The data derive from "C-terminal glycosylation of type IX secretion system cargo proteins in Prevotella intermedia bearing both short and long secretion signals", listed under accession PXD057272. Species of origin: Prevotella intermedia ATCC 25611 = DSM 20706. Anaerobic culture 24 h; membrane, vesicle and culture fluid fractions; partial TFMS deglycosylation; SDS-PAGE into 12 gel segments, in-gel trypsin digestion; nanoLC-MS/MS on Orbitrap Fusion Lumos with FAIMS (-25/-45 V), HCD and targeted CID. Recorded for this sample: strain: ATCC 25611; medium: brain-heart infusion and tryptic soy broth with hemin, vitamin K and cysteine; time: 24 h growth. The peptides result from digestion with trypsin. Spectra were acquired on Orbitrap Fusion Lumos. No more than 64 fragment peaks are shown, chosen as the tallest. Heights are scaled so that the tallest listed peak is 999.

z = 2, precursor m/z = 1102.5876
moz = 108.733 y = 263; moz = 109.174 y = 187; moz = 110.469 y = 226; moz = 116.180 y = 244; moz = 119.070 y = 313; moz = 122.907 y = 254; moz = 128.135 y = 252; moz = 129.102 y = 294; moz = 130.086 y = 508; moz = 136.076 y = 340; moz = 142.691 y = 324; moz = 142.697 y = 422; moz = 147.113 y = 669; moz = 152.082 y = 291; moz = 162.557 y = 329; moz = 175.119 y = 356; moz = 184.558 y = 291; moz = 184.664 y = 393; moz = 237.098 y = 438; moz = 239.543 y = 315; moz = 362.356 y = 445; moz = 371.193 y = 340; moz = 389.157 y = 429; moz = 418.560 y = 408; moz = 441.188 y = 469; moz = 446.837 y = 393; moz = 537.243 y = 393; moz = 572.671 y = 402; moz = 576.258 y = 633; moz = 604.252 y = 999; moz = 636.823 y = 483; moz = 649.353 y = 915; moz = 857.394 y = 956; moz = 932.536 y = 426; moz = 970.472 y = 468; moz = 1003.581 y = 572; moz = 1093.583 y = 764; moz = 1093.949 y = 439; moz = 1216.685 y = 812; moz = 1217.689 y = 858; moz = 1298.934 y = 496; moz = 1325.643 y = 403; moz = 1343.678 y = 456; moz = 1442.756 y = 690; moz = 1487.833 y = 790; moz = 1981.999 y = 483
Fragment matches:
b5: 604.25
b8-H2O: 857.39
y6: 649.35
y13 isotope: 1217.69
y13: 1216.69
y16: 1487.83
p-H2O++: 1093.58
b15: 1442.76
y1: 147.11
a5: 576.26
y10: 1003.58
y1-NH3: 130.09
b13++: 636.82
b4: 441.19
b9-H2O: 970.47
b14: 1343.68
b2: 237.10
y9: 932.54
imm(Y): 136.08
y1-H2O: 129.10
a1: 152.08
First choice: [Acetyl]-HGGFYLGTIGGVAAVLSQSSIK, probability 0.55